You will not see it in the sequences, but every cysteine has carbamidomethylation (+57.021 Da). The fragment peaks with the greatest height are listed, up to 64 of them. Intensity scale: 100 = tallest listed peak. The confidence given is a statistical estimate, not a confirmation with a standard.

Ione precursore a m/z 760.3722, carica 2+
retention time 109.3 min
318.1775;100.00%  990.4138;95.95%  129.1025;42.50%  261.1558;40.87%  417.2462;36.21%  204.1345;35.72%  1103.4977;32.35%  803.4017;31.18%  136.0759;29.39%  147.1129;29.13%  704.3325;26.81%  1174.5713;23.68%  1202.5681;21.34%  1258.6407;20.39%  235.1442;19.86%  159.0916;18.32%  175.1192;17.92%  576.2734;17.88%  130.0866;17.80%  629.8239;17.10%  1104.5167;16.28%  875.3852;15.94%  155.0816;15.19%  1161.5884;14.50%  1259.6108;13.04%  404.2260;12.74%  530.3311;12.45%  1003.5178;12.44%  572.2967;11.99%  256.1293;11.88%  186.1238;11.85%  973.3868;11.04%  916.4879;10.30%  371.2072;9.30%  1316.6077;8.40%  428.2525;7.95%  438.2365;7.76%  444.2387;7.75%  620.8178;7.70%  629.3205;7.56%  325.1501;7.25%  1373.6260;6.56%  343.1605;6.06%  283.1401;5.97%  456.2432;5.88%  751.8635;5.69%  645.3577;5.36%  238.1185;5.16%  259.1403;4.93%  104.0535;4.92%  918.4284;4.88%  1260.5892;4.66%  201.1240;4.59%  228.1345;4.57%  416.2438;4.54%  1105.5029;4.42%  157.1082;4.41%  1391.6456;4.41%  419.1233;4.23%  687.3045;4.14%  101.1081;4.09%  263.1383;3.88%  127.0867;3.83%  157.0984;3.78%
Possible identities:
#1 RGMVQGMDDIVGGGK [99%]
Formula: C61H106N20O21S2; Intensity explained: 60%; Cleavages seen: 10 of 14; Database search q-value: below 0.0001; Protein match: Elongation factor G 1 (fusA1, Q7WRC7); Residues: 634-648; Order not shown by the fragments: R1-V4, M7-D8
Ions assigned: 318.1775 y_4; 990.4138 b_9; 129.1025 y_1-H2O; 261.1558 y_3; 417.2462 y_5; 204.1345 y_2; 1103.4977 b_10; 147.1129 y_1; 1174.5713 a_11; 1202.5681 b_11; 130.0866 y_1-NH3; 875.3852 b_8; 530.3311 y_6; 572.2967 b_5; 186.1238 y_2-H2O; 973.3868 b_9-NH3; 1316.6077 b_13; 444.2387 b_4; 629.3205 b_6; 1373.6260 b_14; 751.8635 p-NH3++; 645.3577 y_7; 104.0535 imm M; 228.1345 internal-VQ; 416.2438 a_4; 419.1233 internal-GMDD; 101.1081 imm K; 157.0984 internal-VG

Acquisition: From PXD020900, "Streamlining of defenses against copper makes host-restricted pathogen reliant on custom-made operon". Sample source (organism): Bordetella bronchiseptica. Proteolysis: trypsin. Run on Q Exactive.